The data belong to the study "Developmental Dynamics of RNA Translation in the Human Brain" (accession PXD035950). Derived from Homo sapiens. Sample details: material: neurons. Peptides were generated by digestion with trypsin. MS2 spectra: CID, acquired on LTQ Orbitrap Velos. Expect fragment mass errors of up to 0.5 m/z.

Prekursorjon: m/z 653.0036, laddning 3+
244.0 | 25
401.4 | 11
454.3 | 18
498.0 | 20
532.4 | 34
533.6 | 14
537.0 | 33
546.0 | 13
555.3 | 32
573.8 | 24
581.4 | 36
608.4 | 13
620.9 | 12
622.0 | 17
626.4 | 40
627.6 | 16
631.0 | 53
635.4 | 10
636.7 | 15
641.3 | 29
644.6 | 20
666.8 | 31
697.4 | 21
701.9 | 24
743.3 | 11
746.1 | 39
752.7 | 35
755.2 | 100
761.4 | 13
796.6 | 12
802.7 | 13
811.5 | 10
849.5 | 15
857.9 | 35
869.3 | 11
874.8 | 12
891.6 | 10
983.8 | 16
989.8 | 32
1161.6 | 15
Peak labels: 244.0 is y2, 454.3 is y4, 555.3 is y5, 626.4 is y6, 697.4 is y7, 796.6 is y8, 761.4 is b7, 546.0 is b10++, 1161.6 is b11, 581.4 is b11++, 631.0 is b12++, 666.8 is b13++, 701.9 is b14++, 752.7 is b15++, 857.9 is b17++, 608.4 is y6-H2O, 537.0 is b10-H2O++, 622.0 is b12-H2O++, 743.3 is b7-H2O or b15-H2O++
Best candidate: GTDEC(pam)AIESIAVAATPIPK
Estimated probability: 0.90
Formula: C84H141N21O30S; Bond coverage: 8 of 18; From protein: Dipeptidyl peptidase 1 (CTSC, P53634); Protein positions: 444-462; Observed mass: 1955.989 Da